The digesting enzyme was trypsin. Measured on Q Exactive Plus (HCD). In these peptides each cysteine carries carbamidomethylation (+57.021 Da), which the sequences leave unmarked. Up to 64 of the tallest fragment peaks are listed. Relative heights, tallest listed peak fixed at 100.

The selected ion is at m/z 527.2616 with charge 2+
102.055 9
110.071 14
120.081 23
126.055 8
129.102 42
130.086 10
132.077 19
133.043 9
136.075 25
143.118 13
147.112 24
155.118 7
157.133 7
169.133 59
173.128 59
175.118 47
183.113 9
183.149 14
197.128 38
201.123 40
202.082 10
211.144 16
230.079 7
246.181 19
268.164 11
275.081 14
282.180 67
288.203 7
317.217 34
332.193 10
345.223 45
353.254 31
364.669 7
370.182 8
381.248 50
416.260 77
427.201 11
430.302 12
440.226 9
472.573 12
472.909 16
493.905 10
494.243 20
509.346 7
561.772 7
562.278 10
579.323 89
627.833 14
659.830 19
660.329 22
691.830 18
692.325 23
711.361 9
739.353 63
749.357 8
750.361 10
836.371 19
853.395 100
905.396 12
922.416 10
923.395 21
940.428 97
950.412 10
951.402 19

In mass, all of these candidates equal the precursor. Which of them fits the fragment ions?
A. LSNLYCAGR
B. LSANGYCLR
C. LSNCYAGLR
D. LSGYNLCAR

Select C (LSNCYAGLR). Matched b and y ions stand at 7 for A, 6 for B, 11 for C and 5 for D.

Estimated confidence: very high
Explained peaks: y1 = 175.118; y2 = 288.203; y3 = 345.223; y4 = 416.260; y5 = 579.323; y6 = 739.353; y6++ = 370.182; y7 = 853.395; y7++ = 427.201; y8 = 940.428; b2 = 201.123; y7-NH3 = 836.371; y8-H2O = 922.416; y8-NH3 = 923.395; b2-H2O = 183.113; a2 = 173.128; int(SN) = 202.082; int(NC) = 275.081; Imm-C(cam) = 133.043; Imm-Y = 136.075